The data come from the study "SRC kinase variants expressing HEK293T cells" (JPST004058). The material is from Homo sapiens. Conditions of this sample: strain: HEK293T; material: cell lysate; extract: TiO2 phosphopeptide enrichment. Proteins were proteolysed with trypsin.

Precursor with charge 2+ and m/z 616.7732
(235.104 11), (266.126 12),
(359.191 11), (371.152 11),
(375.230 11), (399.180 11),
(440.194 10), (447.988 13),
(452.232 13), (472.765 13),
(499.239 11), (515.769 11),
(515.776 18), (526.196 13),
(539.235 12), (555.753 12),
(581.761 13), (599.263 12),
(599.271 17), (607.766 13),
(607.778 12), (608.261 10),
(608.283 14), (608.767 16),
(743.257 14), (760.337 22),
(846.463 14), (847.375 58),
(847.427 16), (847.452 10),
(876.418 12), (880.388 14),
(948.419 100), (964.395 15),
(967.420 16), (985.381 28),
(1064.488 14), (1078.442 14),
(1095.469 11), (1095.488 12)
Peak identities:
ion	m/z
y6	880.388
y7 +S	967.420
y8 +Q	1095.469
b2 +HQ	266.126
b5 +SFY(ph)	743.257
b7 +IE	985.381
y3-H2O	359.191
y8-NH3	1078.442
y8-H2O++	539.235
precursor-H2O++	607.766
precursor-NH3++	608.261
Call: HQSFY(ph)IETK, 99%
Calculated mass: 1231.5275 Da
Precursor error: +3.6 ppm
Bond coverage: 5 of 8
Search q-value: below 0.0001
Measured neutral mass: 1231.532 Da
Stretches of unproven order: F4-Y5, I6-E7, T8-K9